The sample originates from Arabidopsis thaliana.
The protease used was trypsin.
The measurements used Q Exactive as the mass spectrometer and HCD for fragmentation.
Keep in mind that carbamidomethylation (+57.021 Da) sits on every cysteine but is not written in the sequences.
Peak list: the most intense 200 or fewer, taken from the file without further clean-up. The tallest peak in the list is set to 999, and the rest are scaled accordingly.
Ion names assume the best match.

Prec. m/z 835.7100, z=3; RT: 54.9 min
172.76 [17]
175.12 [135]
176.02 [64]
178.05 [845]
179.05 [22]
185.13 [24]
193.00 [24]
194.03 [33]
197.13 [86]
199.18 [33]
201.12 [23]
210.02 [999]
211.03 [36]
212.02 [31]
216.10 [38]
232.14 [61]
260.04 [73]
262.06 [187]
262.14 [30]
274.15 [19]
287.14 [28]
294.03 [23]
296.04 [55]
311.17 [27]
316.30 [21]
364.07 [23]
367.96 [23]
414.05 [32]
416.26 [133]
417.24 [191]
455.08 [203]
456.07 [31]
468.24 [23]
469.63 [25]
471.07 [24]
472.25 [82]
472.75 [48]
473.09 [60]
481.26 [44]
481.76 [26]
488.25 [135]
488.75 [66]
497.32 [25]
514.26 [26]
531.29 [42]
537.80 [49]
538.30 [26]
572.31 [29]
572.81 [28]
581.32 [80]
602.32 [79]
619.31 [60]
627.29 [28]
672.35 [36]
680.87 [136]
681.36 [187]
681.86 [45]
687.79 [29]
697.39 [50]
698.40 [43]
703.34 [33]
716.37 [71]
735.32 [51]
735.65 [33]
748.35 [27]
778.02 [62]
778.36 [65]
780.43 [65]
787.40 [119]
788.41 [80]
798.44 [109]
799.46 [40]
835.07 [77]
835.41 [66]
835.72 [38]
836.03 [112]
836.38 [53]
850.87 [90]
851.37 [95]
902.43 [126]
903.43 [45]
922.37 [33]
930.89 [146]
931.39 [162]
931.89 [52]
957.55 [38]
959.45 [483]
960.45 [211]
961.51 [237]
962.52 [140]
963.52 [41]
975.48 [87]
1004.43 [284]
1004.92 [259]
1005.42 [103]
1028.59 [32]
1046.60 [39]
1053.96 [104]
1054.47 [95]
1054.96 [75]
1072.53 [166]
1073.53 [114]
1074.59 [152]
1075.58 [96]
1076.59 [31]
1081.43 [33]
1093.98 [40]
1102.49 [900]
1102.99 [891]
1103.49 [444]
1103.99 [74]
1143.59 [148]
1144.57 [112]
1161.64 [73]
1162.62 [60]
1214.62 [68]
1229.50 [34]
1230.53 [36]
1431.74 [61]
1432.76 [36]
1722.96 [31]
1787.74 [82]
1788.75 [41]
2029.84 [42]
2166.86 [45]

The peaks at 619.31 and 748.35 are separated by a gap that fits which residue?
gap=129.04; residue=glutamate (E); residue mass=129.04

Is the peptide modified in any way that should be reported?
Yes, list acetylation on the N-terminus.

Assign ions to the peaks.
1102.49 [y18++] | 1102.99 [y18++ isotope] | 1103.49 [y18++ 2nd isotope] | 1004.43 [y16++] | 1004.92 [y16++ isotope] | 417.24 [y3] | 930.89 [y15++] | 488.25 [y8++] | 175.12 [y1] | 1053.96 [y17++] | 1005.42 [y16++ 2nd isotope] | 1054.47 [y17++ isotope] | 975.48 [y8] | 1103.99 [y18++ 3rd isotope] | 488.75 [y8++ isotope] | 778.36 [y19+++ isotope] | 778.02 [y19+++] | 619.31 [y5] | 1093.98 [y18-NH3++] | 287.14 [y2-NH3] | 627.29 [y10++] | 748.35 [y6] | 514.26 [y4-H2O]

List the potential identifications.
(+42.01)-MKPVFCGNFEYDARESDLER
Match confidence: 0.98
Competing matches: nothing close